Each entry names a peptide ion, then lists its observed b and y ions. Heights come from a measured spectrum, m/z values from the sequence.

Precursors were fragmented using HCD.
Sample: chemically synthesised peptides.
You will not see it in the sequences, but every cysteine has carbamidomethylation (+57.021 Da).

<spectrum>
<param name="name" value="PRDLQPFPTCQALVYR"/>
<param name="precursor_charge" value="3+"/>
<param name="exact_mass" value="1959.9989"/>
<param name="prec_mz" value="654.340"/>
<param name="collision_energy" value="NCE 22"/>
<msms>
<pt x="175.12" intensity="1" label="y1"/>
<pt x="305.67" intensity="10" label="b5++"/>
<pt x="338.18" intensity="5" label="y2"/>
<pt x="354.20" intensity="58" label="b6++"/>
<pt x="427.73" intensity="53" label="b7++"/>
<pt x="437.25" intensity="5" label="y3"/>
<pt x="455.23" intensity="6" label="y7++"/>
<pt x="476.26" intensity="6" label="b8++"/>
<pt x="482.27" intensity="2" label="b4"/>
<pt x="526.78" intensity="7" label="b9++"/>
<pt x="550.33" intensity="9" label="y4"/>
<pt x="554.28" intensity="78" label="y9++"/>
<pt x="606.80" intensity="4" label="b10++"/>
<pt x="610.33" intensity="54" label="b5"/>
<pt x="621.37" intensity="11" label="y5"/>
<pt x="670.82" intensity="9" label="b11++"/>
<pt x="676.34" intensity="29" label="y11++"/>
<pt x="706.34" intensity="11" label="b12++"/>
<pt x="749.43" intensity="10" label="y6"/>
<pt x="762.89" intensity="7" label="b13++"/>
<pt x="812.42" intensity="6" label="b14++"/>
<pt x="854.45" intensity="41" label="b7"/>
<pt x="909.46" intensity="10" label="y7"/>
<pt x="1010.51" intensity="11" label="y8"/>
<pt x="1052.55" intensity="2" label="b9"/>
<pt x="1107.56" intensity="100" label="y9"/>
<pt x="1254.63" intensity="1" label="y10"/>
<pt x="1351.68" intensity="1" label="y11"/>
</msms>
</spectrum>

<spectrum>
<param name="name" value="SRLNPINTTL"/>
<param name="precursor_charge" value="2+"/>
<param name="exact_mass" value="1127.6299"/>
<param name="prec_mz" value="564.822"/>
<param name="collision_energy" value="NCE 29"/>
<msms>
<pt x="132.10" intensity="15" label="y1"/>
<pt x="233.15" intensity="45" label="y2"/>
<pt x="244.14" intensity="3" label="b2"/>
<pt x="284.66" intensity="13" label="b5++"/>
<pt x="334.20" intensity="7" label="y3"/>
<pt x="341.21" intensity="11" label="b6++"/>
<pt x="357.22" intensity="3" label="b3"/>
<pt x="398.23" intensity="15" label="b7++"/>
<pt x="448.24" intensity="4" label="y4"/>
<pt x="448.75" intensity="25" label="b8++"/>
<pt x="471.27" intensity="74" label="b4"/>
<pt x="568.32" intensity="5" label="b5"/>
<pt x="658.38" intensity="13" label="y6"/>
<pt x="681.40" intensity="100" label="b6"/>
<pt x="795.45" intensity="73" label="b7"/>
<pt x="896.49" intensity="49" label="b8"/>
<pt x="997.54" intensity="18" label="b9"/>
</msms>
</spectrum>

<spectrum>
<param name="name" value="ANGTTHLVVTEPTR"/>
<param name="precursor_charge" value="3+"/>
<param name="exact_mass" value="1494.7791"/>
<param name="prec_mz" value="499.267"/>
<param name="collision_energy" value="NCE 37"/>
<msms>
<pt x="175.12" intensity="25" label="y1"/>
<pt x="186.09" intensity="15" label="b2"/>
<pt x="187.11" intensity="8" label="y3++"/>
<pt x="243.11" intensity="2" label="b3"/>
<pt x="276.17" intensity="8" label="y2"/>
<pt x="291.64" intensity="1" label="b6++"/>
<pt x="373.22" intensity="100" label="y3"/>
<pt x="447.25" intensity="1" label="b9++"/>
<pt x="502.26" intensity="21" label="y4"/>
<pt x="526.30" intensity="10" label="y9++"/>
<pt x="562.29" intensity="1" label="b11++"/>
<pt x="576.82" intensity="2" label="y10++"/>
<pt x="582.26" intensity="5" label="b6"/>
<pt x="603.31" intensity="73" label="y5"/>
<pt x="655.86" intensity="6" label="y12++"/>
<pt x="695.35" intensity="8" label="b7"/>
<pt x="702.38" intensity="64" label="y6"/>
<pt x="712.88" intensity="3" label="y13++"/>
<pt x="794.42" intensity="5" label="b8"/>
<pt x="801.45" intensity="69" label="y7"/>
<pt x="893.48" intensity="1" label="b9"/>
<pt x="914.53" intensity="48" label="y8"/>
<pt x="1051.59" intensity="8" label="y9"/>
<pt x="1152.64" intensity="2" label="y10"/>
</msms>
</spectrum>

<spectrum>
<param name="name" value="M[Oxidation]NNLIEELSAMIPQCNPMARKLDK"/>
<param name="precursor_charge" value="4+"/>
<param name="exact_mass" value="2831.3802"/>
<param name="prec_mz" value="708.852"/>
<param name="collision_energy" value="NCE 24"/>
<msms>
<pt x="147.11" intensity="2" label="y1"/>
<pt x="486.58" intensity="9" label="y12+++"/>
<pt x="489.21" intensity="4" label="b4"/>
<pt x="524.28" intensity="2" label="y13+++"/>
<pt x="591.64" intensity="2" label="y15+++"/>
<pt x="602.30" intensity="5" label="b5"/>
<pt x="620.65" intensity="1" label="y16+++"/>
<pt x="658.34" intensity="4" label="y17+++"/>
<pt x="680.84" intensity="2" label="y11++"/>
<pt x="729.37" intensity="100" label="y12++"/>
<pt x="731.34" intensity="4" label="b6"/>
<pt x="785.91" intensity="14" label="y13++"/>
<pt x="851.43" intensity="24" label="y14++"/>
<pt x="860.38" intensity="14" label="b7"/>
<pt x="886.95" intensity="17" label="y15++"/>
<pt x="930.47" intensity="27" label="y16++"/>
<pt x="987.01" intensity="2" label="y17++"/>
<pt x="1131.54" intensity="3" label="b10"/>
<pt x="1262.58" intensity="5" label="b11"/>
</msms>
</spectrum>

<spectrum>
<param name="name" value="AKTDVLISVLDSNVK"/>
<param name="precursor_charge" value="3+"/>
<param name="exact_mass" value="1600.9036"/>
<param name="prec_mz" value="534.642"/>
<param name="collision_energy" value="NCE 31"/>
<msms>
<pt x="147.11" intensity="4" label="y1"/>
<pt x="200.14" intensity="5" label="b2"/>
<pt x="246.18" intensity="4" label="y2"/>
<pt x="258.14" intensity="1" label="b5++"/>
<pt x="301.19" intensity="2" label="b3"/>
<pt x="314.69" intensity="3" label="b6++"/>
<pt x="338.19" intensity="6" label="y6++"/>
<pt x="360.22" intensity="5" label="y3"/>
<pt x="371.23" intensity="2" label="b7++"/>
<pt x="387.72" intensity="2" label="y7++"/>
<pt x="414.74" intensity="3" label="b8++"/>
<pt x="416.21" intensity="3" label="b4"/>
<pt x="447.26" intensity="24" label="y4"/>
<pt x="487.78" intensity="1" label="y9++"/>
<pt x="515.28" intensity="22" label="b5"/>
<pt x="562.28" intensity="65" label="y5"/>
<pt x="621.85" intensity="1" label="b12++"/>
<pt x="628.37" intensity="61" label="b6"/>
<pt x="675.37" intensity="100" label="y6"/>
<pt x="741.45" intensity="15" label="b7"/>
<pt x="774.44" intensity="22" label="y7"/>
<pt x="828.48" intensity="17" label="b8"/>
<pt x="861.47" intensity="59" label="y8"/>
<pt x="927.55" intensity="8" label="b9"/>
<pt x="974.55" intensity="6" label="y9"/>
</msms>
</spectrum>

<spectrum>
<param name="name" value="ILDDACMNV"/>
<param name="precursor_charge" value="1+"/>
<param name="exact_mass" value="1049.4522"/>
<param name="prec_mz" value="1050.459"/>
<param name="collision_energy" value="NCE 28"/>
<msms>
<pt x="232.13" intensity="31" label="y2"/>
<pt x="342.20" intensity="38" label="b3"/>
<pt x="457.23" intensity="36" label="b4"/>
<pt x="523.20" intensity="64" label="y4"/>
<pt x="528.27" intensity="82" label="b5"/>
<pt x="688.30" intensity="100" label="b6"/>
<pt x="819.34" intensity="33" label="b7"/>
</msms>
</spectrum>

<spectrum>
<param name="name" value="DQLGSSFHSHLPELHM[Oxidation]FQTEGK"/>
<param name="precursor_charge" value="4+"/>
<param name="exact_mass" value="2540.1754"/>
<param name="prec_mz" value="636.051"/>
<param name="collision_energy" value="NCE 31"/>
<msms>
<pt x="147.11" intensity="6" label="y1"/>
<pt x="204.13" intensity="28" label="y2"/>
<pt x="244.09" intensity="100" label="b2"/>
<pt x="333.18" intensity="2" label="y3"/>
<pt x="357.18" intensity="6" label="b3"/>
<pt x="434.22" intensity="7" label="y4"/>
<pt x="497.23" intensity="11" label="y8++"/>
<pt x="553.77" intensity="14" label="y9++"/>
<pt x="557.27" intensity="2" label="y14+++"/>
<pt x="602.96" intensity="4" label="y15+++"/>
<pt x="651.98" intensity="2" label="y16+++"/>
<pt x="666.82" intensity="29" label="y11++"/>
<pt x="680.99" intensity="3" label="y17+++"/>
<pt x="709.35" intensity="13" label="y6"/>
<pt x="710.00" intensity="9" label="y18+++"/>
<pt x="723.36" intensity="17" label="y12++"/>
<pt x="729.01" intensity="60" label="y19+++"/>
<pt x="766.70" intensity="41" label="y20+++"/>
<pt x="791.89" intensity="5" label="y13++"/>
<pt x="835.40" intensity="12" label="y14++"/>
<pt x="856.39" intensity="12" label="y7"/>
<pt x="903.93" intensity="5" label="y15++"/>
<pt x="993.45" intensity="7" label="y8"/>
<pt x="1332.63" intensity="7" label="y11"/>
</msms>
</spectrum>